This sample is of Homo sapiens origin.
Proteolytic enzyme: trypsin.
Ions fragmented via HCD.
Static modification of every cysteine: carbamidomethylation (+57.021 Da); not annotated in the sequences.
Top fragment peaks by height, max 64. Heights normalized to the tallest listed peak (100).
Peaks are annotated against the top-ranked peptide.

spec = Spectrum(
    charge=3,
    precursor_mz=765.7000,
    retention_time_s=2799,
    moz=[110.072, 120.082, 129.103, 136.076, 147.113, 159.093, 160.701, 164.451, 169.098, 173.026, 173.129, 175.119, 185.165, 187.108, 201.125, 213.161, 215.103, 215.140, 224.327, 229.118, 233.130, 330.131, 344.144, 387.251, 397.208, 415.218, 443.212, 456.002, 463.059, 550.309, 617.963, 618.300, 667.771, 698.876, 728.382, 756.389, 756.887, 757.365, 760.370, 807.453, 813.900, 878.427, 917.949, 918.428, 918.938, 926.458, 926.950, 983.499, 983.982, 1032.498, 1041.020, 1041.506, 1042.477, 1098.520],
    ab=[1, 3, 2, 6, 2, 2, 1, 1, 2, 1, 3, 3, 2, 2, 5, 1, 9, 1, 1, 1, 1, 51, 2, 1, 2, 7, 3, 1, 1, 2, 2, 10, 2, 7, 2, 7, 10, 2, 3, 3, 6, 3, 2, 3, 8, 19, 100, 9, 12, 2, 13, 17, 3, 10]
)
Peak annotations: 120.082 = immonium F, 173.129 = int. SL-CO, 175.119 = y1, 187.108 = a2, 201.125 = int. SL, 215.103 = b2, 229.118 = int. DL, 330.131 = b3, 344.144 = int. DDL, 415.218 = a4, 443.212 = b4, 698.876 = y11²⁺, 756.389 = y12²⁺, 756.887 = y12²⁺ M+1, 813.900 = y13²⁺, 878.427 = y14²⁺, 917.949 = y15-H2O²⁺, 918.428 = y15-NH3²⁺, 926.950 = y15²⁺, 983.499 = y16²⁺, 1032.498 = y17-NH3²⁺, 1041.020 = y17²⁺, 1098.520 = y18²⁺
Candidate peptides:
1. VDDLPEDN(deam)QERFNSLFSLR (90%)
Modifications: deamidation on N8
Calculated monoisotopic mass: 2294.0815 Da
Matched intensity: 70%
Bonds covered: 9 of 18
Protein match: Sister chromatid cohesion protein DCC1 (DSCC1, Q9BVC3)
Protein positions: 327-345